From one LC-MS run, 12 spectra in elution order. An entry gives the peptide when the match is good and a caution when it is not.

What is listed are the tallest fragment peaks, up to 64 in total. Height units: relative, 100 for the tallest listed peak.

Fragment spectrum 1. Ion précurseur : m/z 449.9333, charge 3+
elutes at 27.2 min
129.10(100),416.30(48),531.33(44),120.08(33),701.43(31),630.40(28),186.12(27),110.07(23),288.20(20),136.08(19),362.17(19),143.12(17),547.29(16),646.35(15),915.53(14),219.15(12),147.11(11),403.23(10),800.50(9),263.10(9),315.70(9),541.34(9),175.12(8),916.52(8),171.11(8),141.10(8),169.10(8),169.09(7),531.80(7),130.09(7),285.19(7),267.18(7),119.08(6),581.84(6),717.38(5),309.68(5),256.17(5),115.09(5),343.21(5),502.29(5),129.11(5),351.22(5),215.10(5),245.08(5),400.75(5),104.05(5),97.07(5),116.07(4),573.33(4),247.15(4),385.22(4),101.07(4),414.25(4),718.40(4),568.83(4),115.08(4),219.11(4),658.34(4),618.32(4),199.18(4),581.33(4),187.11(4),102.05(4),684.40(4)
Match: GKVFDVAVDLRK as its M+1 isotope
Estimated confidence: secure
Marked peaks:
imm(F)	120.08
y1-H2O	129.10
imm(R)	129.11
y1-NH3	130.09
int(VA-CO)	143.12
y1	147.11
b2-NH3	169.10
int(VA)	171.11
b2	186.12
int(DV-CO)	187.11
int(DV)	215.10
int(VF-CO)	219.15
int(VF)	247.15
int(FD)	263.10
b3-H2O	267.18
b3	285.19
y5++	315.70
y6++	351.22
int(VFD)	362.17
int(DLR)	385.22
y7++	400.75
b4-H2O	414.25
y3	416.30
y4	531.33
y9++	531.80
b5	547.29
y10++	581.33
y10++ isotope	581.84
y5	630.40
b6	646.35
y6-NH3	684.40
y6	701.43
y7	800.50
y8	915.53

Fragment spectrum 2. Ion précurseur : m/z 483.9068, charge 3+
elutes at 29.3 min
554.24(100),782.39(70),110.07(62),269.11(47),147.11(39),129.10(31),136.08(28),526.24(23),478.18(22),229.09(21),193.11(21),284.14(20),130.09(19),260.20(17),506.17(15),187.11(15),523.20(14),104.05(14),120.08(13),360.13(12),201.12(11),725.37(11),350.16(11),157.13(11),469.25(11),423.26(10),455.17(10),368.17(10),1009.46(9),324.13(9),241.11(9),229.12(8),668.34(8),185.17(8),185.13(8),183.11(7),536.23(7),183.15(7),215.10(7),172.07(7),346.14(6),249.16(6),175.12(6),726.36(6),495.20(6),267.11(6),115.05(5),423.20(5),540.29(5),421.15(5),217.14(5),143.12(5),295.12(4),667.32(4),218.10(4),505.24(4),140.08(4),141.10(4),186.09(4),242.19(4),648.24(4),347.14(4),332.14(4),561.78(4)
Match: HMVDAIGGNMYIK as its M+1 isotope
Estimated confidence: secure
Marked peaks:
imm(M)	104.05
imm(H)	110.07
int(GG)	115.05
y1-H2O	129.10
y1-NH3	130.09
imm(Y)	136.08
y1	147.11
int(AI-CO)	157.13
int(GN)	172.07
int(AI)	185.13
int(VD-CO)	187.11
int(VD)	215.10
int(GGN)	229.09
a2	241.11
y2-H2O	242.19
y2	260.20
b2	269.11
int(MVD)	346.14
b3-H2O	350.16
int(GGNM)	360.13
b3	368.17
y3	423.26
a5	526.24
b5-H2O	536.23
b5	554.24
b6	667.32
y5	668.34
y6	725.37
y7	782.39

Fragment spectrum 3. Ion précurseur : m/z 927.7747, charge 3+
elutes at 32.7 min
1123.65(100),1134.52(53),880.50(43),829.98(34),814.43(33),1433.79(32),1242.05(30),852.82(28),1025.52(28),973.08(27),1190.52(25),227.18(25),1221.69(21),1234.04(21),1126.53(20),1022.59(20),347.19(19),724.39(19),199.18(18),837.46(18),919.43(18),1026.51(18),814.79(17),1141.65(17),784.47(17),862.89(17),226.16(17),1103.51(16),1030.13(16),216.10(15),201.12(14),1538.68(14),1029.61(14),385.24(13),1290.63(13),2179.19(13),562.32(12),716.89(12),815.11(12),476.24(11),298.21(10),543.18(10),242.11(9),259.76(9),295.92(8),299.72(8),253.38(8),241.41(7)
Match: ALISQGC[Carbamidomethyl]DVIGQHC[Carbamidomethyl]DTPNPQLEAEK as its M+1 isotope
Estimated confidence: probable
Marked peaks:
b3	298.21
y3	347.19
b4	385.24
y4	476.24
y7	814.43
y9	1025.52
y20++	1134.52
y22++	1242.05
y13	1538.68

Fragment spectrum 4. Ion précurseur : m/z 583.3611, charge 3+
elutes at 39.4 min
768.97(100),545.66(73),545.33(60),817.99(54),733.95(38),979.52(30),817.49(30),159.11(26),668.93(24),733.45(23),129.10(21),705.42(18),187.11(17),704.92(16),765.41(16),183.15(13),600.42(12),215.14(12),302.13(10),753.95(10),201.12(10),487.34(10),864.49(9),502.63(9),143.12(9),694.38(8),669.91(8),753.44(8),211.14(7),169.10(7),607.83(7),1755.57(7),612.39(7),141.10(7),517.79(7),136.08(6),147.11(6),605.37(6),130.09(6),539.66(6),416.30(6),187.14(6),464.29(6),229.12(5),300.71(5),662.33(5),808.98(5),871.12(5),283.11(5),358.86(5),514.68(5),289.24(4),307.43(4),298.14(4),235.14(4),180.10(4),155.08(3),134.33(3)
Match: LPAELRPEAGLLALRK as its M+1 isotope
Estimated confidence: secure
Marked peaks:
y1-H2O	129.10
y1-NH3	130.09
y1	147.11
a2	183.15
b2	211.14
int(PAE)	298.14
y5++	300.71
y3	416.30
y4	487.34
b10++	517.79
y15+++	545.33
y15+++ isotope	545.66
y5	600.42
y11++	612.39
y12++	668.93
y13++	733.45
y13++ isotope	733.95
y14++	768.97
y15-NH3++	808.98
y15++	817.49
y15++ isotope	817.99

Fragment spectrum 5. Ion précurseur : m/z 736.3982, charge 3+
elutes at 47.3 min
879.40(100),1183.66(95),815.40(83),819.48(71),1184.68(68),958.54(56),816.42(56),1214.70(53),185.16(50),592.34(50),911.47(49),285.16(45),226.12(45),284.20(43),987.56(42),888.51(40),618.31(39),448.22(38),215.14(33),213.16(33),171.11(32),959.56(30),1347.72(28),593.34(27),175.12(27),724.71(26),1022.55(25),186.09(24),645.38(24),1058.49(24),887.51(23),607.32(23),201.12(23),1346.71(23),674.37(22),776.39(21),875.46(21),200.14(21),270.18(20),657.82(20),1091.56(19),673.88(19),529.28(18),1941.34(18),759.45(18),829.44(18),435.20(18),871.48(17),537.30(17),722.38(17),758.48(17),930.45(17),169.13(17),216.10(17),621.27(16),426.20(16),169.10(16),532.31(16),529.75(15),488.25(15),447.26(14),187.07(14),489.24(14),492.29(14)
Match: IVDLGAHIPAINIGGM[Oxidation]GISGER as its M+1 isotope
Estimated confidence: probable
Marked peaks:
y1	175.12
a2	185.16
b2	213.16
y4-NH3++	216.10
int(NIG)	285.16
y4	448.22
y6	618.31
y9-CH4SO	815.40
b8	819.48
b18-NH3++	871.48
y9	879.40
a10	959.56
b10	987.56
b12	1214.70

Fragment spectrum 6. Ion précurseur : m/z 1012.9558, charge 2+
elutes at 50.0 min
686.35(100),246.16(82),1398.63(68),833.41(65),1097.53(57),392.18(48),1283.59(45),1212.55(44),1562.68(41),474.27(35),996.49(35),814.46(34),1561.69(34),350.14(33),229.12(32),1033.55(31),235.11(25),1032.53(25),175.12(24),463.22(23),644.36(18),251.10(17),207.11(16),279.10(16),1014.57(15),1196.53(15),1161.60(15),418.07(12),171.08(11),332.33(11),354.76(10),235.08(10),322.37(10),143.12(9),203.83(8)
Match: LDYAYDADTYFPDLDAR as its M+1 isotope
Estimated confidence: secure
Marked peaks:
y1	175.12
int(YA-CO)	207.11
b2	229.12
int(YA)	235.11
y2	246.16
int(DY-CO)	251.10
int(DY)	279.10
int(DYA)	350.14
b3	392.18
b4	463.22
y4	474.27
y6	686.35
y7	833.41
y8	996.49
y9	1097.53
y10	1212.55
y11	1283.59
y12	1398.63
y13	1561.69

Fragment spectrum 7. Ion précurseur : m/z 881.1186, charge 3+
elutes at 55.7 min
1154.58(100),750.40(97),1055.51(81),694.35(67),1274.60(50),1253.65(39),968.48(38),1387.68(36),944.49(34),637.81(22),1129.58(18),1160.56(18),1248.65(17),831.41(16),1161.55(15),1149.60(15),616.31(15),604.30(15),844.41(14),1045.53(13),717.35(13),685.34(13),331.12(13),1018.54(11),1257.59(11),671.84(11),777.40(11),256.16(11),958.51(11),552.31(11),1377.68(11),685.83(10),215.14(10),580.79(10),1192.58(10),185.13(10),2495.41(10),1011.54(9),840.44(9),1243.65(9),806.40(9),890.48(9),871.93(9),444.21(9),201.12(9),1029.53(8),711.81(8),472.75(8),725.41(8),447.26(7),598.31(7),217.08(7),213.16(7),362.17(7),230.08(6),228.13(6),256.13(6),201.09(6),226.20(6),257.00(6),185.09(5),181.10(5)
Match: KVDC[Carbamidomethyl]ITNLTDNLVVSSMPTYLEK as its M+1 isotope
Estimated confidence: secure
Marked peaks:
int(LV)	213.16
int(IT)	215.14
int(TD)	217.08
int(NL)	228.13
int(DN)	230.08
int(TDN)	331.12
int(PTY)	362.17
int(NLTD)	444.21
b8++	472.75
y4	552.31
b10++	580.79
b5-H2O	598.31
int(PTYLE)	604.30
b5	616.31
b11++	637.81
b12-H2O++	685.34
b12-NH3++	685.83
b12++	694.35
b6	717.35
y6	750.40
b7	831.41
b16-NH3++	871.93
b8	944.49
y8	968.48
b9	1045.53
y9	1055.51
y10	1154.58
b10	1160.56
y11	1253.65
b11-NH3	1257.59
b11	1274.60
b12	1387.68

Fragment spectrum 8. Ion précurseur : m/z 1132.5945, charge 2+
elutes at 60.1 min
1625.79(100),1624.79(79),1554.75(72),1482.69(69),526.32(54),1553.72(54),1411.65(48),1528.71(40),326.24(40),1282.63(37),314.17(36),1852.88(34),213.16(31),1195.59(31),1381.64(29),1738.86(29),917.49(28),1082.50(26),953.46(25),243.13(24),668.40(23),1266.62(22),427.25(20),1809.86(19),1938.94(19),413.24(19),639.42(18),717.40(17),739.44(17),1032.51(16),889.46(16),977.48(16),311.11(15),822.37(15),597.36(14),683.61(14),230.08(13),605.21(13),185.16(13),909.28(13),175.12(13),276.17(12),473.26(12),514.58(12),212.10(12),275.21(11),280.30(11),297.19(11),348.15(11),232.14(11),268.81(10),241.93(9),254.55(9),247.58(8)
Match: LVLEAIAAAESIEASEEDFKK as its M+1 isotope
Estimated confidence: secure
Marked peaks:
a2	185.16
b2	213.16
y2	275.21
int(LEA)	314.17
b3	326.24
int(VLEA)	413.24
int(LEAI)	427.25
b5	526.32
b6	639.42
y8	953.46
y9	1082.50
y10	1195.59
y11	1282.63
y12	1411.65
y13	1482.69
y14	1553.72
y15	1624.79
y15 isotope	1625.79

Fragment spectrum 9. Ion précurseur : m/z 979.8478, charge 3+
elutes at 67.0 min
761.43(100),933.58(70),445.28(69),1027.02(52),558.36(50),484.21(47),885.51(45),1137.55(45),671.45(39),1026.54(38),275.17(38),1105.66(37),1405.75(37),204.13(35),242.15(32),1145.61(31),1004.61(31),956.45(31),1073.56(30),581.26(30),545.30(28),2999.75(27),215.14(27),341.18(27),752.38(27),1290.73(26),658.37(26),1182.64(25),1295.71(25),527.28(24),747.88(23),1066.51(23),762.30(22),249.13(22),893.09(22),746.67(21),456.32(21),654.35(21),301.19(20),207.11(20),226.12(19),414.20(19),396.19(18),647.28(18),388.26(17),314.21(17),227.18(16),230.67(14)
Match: SSGISLLQVPDGVDYDGQTAYVIIGIAGK as its M+1 isotope
Estimated confidence: secure
Marked peaks:
y2	204.13
int(GIA)	242.15
y3	275.17
int(ISL)	314.21
y4	388.26
b5-H2O	414.20
y5	445.28
int(PDGVD)	484.21
b6-H2O	527.28
b6	545.30
y6	558.36
b7	658.37
y7	671.45
b9	885.51
y9	933.58
y10	1004.61
y11	1105.66
y13	1290.73
y14	1405.75

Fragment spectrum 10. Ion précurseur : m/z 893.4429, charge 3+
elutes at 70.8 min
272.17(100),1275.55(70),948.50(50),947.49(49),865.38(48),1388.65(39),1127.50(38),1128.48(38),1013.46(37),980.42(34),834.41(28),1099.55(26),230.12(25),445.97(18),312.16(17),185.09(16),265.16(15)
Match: KVDAGAEYLITQIFFDNSYYYR as its M+2 isotope
Estimated confidence: uncertain
Marked peaks:
b8	834.41
y6	865.38
b9	947.49
b9 isotope	948.50
y7	980.42
y8	1127.50

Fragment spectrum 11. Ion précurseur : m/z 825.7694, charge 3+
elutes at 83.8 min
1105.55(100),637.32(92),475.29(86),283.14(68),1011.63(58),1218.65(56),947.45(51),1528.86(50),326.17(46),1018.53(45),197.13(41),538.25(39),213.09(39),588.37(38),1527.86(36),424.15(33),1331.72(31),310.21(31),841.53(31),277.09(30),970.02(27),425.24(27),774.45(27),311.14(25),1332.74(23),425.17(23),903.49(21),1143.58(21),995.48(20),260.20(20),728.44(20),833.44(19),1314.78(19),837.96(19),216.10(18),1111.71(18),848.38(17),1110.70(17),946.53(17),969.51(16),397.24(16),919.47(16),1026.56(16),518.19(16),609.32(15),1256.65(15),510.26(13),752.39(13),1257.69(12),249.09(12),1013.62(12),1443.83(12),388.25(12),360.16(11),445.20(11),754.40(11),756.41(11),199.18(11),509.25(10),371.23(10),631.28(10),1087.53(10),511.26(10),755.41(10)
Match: YFPDPDLVPVIISDEWISQIK as its M+1 isotope
Estimated confidence: secure
Marked peaks:
int(VP)	197.13
int(PD)	213.09
int(SQ)	216.10
y2	260.20
a2	283.14
int(LVP)	310.21
b2	311.14
int(PDL)	326.17
int(FPD)	360.16
y3-NH3	371.23
y3	388.25
int(PDPD)	425.17
int(PDLV)	425.24
int(ISDE)	445.20
y4	475.29
int(SDEW)	518.19
int(PDPDL)	538.25
y5	588.37
int(PDPDLV)	637.32
y13-H2O++	755.41
y6	774.45
b7	848.38
y7	903.49
b8	947.45
y8	1018.53
y9-H2O	1087.53
y9	1105.55
b10	1143.58
y10	1218.65
b11	1256.65
y11	1331.72
y13	1527.86
y13 isotope	1528.86

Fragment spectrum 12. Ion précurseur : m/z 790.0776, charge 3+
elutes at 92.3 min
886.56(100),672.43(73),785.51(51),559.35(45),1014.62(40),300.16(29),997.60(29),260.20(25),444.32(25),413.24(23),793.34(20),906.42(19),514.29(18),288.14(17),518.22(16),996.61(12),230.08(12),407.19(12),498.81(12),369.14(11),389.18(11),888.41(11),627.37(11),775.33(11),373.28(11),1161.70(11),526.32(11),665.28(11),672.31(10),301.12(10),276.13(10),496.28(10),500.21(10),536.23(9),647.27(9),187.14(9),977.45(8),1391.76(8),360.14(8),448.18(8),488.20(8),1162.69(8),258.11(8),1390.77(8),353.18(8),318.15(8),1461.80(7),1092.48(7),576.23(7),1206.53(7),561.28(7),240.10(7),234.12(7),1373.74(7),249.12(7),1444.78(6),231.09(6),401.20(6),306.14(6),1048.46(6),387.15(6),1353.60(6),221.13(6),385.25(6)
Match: ASFTEEQLADNFQTLIDAIIK as its M+1 isotope
Estimated confidence: secure
Marked peaks:
y3++	187.14
int(FT-CO)	221.13
int(DN)	230.08
int(EQ-H2O)	240.10
int(FT)	249.12
int(EQ)	258.11
y2	260.20
int(FQ)	276.13
b3-H2O	288.14
int(LAD)	300.16
int(ADN)	301.12
b3	306.14
int(EEQ-H2O)	369.14
y3	373.28
int(EEQ)	387.15
b4-H2O	389.18
b4	407.19
int(LIDA)	413.24
y4	444.32
int(ADNF)	448.18
int(TEEQ)	488.20
y9-H2O++	498.81
b5-H2O	518.22
b5	536.23
y5	559.35
b6-H2O	647.27
b6	665.28
y6	672.43
b7-H2O	775.33
y7	785.51
b7	793.34
y8	886.56
b8-H2O	888.41
b8	906.42
b9	977.45
y9-H2O	996.61
y9-NH3	997.60
y9	1014.62
b10	1092.48
b11	1206.53
b12	1353.60
y12-NH3	1373.74
y12	1390.77
y12 isotope	1391.76
y13-NH3	1444.78
y13	1461.80

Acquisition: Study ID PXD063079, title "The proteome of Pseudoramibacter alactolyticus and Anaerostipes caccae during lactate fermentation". The study's record names Anaerostipes caccae and Pseudoramibacter alactolyticus. Proteomics of the chain-elongating bacteria Pseudoramibacter alactolyticus and Anaerostipes caccae grown on lactate with added acetate. For P. alactolyticus, the effect of leaving out acetate on the soluble proteome was also tested by comparing cultures grown on lactate with and without acetate. The sample: material: cells; time: mid-exponential phase. For digestion, trypsin was used. Fragmentation by HCD; spectra measured on Q Exactive.